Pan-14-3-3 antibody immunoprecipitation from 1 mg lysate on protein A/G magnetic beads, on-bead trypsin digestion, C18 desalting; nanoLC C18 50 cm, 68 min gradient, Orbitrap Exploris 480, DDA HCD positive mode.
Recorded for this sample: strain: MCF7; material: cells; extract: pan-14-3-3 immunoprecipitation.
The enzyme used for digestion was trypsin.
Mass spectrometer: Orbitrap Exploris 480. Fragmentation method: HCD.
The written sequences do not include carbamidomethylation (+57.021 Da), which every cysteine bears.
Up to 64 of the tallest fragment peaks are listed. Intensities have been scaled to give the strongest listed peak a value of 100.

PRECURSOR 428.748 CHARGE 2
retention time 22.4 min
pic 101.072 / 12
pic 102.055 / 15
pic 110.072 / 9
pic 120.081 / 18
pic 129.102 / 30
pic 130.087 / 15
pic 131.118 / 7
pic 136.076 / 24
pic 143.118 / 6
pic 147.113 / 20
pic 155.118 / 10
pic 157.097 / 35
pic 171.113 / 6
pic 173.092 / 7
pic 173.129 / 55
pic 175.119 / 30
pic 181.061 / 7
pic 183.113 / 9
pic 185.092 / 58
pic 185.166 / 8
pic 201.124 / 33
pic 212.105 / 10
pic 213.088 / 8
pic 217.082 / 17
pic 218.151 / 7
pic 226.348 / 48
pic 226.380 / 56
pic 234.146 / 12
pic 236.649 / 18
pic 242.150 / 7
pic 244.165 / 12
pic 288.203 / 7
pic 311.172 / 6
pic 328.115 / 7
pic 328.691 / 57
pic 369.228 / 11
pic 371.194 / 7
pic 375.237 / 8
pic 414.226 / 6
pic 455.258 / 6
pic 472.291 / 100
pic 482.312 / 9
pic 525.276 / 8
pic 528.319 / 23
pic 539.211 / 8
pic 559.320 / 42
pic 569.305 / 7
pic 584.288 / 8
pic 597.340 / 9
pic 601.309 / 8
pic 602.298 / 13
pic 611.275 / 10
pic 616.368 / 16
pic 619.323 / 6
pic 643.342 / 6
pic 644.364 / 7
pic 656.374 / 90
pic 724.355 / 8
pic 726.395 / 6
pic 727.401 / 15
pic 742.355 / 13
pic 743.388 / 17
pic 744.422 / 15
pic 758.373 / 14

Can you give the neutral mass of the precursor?
Mass (neutral) 855.481 Da, computed as (m/z − 1.00728) × 2.

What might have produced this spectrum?
LSPSPSLR - secure, 98%

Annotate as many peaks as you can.
  175.119 y1
  288.203 y2
  375.237 y3
  472.291 y4
  236.649 y4++
  559.320 y5
  656.374 y6
  328.691 y6++
  201.124 b2
  455.258 y4-NH3
  183.113 b2-H2O
  173.129 a2

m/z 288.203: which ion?
The ion y2 gives the peak at m/z 288.203; it corresponds to the last 2 residues (LR), charge 1+.